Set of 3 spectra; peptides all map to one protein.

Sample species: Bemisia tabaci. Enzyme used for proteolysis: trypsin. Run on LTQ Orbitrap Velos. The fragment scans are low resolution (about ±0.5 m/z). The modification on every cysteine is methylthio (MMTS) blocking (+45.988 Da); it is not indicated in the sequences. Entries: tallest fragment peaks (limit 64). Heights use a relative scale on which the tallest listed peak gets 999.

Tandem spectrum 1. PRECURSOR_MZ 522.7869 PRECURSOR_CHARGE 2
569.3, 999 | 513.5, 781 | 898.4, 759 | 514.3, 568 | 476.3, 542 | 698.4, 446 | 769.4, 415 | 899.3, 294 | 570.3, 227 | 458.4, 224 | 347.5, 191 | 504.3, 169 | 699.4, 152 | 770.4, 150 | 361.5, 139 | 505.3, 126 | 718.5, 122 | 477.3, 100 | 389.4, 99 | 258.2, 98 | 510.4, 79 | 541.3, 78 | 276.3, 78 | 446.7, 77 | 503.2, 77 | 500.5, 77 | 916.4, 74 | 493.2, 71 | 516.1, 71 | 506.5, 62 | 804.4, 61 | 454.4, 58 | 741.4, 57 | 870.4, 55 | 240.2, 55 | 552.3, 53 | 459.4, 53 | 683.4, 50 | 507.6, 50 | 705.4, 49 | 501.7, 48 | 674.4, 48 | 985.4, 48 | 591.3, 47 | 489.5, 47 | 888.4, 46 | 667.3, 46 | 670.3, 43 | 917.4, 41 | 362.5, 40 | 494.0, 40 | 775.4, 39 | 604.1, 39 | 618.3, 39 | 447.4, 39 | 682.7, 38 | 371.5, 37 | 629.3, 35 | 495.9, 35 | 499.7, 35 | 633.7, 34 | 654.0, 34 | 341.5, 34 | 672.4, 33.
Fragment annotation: 276.3: y2, 476.3: y4, 591.3: y5, 775.4: y7, 888.4: y8, 454.4: b4, 569.3: b5, 698.4: b6, 769.4: b7, 898.4: b8, 258.2: y2-H2O, 552.3: b5-NH3, 513.5: p-H2O++, 477.3: y4 iso1, 570.3: b5 iso1, 699.4: b6 iso1, 770.4: b7 iso1, 899.3: b8 iso1
Peptide: RLALDEAEK [99%]

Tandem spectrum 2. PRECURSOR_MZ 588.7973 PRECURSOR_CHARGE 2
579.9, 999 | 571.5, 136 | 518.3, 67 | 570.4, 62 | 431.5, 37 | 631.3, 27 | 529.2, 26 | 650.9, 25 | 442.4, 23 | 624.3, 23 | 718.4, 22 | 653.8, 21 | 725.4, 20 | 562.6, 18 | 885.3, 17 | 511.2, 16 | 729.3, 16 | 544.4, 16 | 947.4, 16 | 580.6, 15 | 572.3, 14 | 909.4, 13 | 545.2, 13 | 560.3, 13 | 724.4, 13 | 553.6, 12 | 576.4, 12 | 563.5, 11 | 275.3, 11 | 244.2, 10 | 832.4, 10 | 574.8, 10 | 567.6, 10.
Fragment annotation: 518.3: y5, 718.4: y7, 529.2: b5-NH3, 579.9: p-H2O++
Peptide: QTDNSLSGVQK [99%]

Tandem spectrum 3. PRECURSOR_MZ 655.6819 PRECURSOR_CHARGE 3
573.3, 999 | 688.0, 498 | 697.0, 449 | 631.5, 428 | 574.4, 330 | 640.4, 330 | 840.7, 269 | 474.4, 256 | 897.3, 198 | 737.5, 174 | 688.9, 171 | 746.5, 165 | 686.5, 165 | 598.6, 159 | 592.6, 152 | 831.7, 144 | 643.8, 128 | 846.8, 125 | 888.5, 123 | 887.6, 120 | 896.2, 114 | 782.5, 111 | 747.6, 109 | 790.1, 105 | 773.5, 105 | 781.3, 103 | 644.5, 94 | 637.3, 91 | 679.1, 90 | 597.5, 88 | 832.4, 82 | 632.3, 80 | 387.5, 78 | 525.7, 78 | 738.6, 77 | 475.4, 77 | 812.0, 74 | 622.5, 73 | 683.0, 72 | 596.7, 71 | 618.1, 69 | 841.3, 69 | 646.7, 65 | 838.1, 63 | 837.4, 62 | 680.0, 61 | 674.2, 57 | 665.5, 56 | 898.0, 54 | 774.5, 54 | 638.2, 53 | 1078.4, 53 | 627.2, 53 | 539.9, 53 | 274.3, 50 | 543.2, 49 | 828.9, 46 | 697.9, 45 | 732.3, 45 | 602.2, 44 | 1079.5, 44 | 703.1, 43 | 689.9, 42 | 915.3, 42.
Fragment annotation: 274.3: y2, 474.4: y4, 573.3: y5, 686.5: y6, 773.5: y7, 887.6: y8, 812.0: y14++, 840.7: y15++, 897.3: y16++, 598.6: y16+++, 543.2: b6, 1078.4: b10, 539.9: b10++, 596.7: b11++, 640.4: b12++, 697.0: b13++, 746.5: b14++, 790.1: b15++, 846.8: b16++, 896.2: b17++, 831.7: y15-H2O++, 631.5: b12-H2O++, 688.0: b13-H2O++, 737.5: b14-H2O++, 475.4: y4 iso1, 574.4: y5 iso1, 774.5: y7 iso1, 1079.5: b10 iso1
Peptide: ATLGEADKEYNSIVSLVR [99%]

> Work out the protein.
Alpha-actinin, sarcomeric (BEMITA_LOCUS5431, A0A9P0A885).

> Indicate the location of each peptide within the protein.
QTDNSLSGVQK (81-91), RLALDEAEK (274-282), ATLGEADKEYNSIVSLVR (336-353).

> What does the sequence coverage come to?
6% of the sequence (38 out of 672 residues).